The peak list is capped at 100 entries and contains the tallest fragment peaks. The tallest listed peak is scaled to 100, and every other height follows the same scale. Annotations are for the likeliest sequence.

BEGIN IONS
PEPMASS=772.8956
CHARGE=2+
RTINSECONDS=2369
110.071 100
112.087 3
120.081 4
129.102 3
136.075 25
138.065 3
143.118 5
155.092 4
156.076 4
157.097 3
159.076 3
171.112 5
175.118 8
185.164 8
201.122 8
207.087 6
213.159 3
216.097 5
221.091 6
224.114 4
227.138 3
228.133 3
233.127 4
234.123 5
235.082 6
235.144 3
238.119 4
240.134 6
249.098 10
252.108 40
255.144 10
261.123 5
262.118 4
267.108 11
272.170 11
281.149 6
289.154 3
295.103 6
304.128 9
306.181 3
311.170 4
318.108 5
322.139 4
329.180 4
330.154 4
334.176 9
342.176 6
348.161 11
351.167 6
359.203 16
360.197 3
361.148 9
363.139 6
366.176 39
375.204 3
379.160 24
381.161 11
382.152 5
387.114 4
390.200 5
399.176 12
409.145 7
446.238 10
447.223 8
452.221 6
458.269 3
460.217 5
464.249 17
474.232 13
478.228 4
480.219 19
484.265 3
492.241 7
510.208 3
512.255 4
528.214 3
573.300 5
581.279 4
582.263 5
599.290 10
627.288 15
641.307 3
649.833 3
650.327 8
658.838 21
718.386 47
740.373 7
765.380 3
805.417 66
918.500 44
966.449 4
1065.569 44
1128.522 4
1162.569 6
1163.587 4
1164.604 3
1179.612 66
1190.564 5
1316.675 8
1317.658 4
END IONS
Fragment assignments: y1 +R (175.12), y2 +P (272.17), y3 +S (359.20), y4 +V (458.27), y6 +PY (718.39), y7 +S (805.42), y8 +L (918.50), y9 +F (1065.57), y10 +N (1179.61), y11 +H (1316.68), y11++ (658.84), b3 +VEH (366.18), b4 +N (480.22), b5 +F (627.29), b6 +L (740.37), y2-NH3 (255.14), y3-NH3 (342.18), y11-H2O++ (649.83), y11-NH3++ (650.33), b3-H2O (348.16), a2 (201.12), a4 (452.22), a5 (599.29), int HN-CO (224.11), int PY-CO (233.13), int NF-CO (234.12), int EH-H2O (249.10), int HN (252.11), int PY (261.12), int NF (262.12), int EH (267.11), int NFL (375.20), int HNF (399.18), int SPYV (447.22), Imm-H (110.07), Imm-R-NH3 (112.09), Imm-F (120.08), Imm-Y (136.08)
Proposed sequence: VEHNFLSPYVSPR
Probability correct: 0.99
Other possibilities: none
Mods: none
Matched intensity: 68%
Cleavages seen: 10 of 12
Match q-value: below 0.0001
Measured neutral mass: 1543.777 Da
Order taken from the database: V1-E2, P8-Y9

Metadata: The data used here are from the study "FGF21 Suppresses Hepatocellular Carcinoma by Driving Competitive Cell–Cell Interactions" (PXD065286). Organism of origin: Canis lupus familiaris. Sample conditions: strain: MDCK; material: cells; genotype: FLAG-tagged ASK1 stable expression with tetracycline-inducible Scrib shRNA; extract: biotin switch, anti-FLAG immunoprecipitation of ASK1, trypsin digest. The protease used was trypsin. The instrument used was Q Exactive.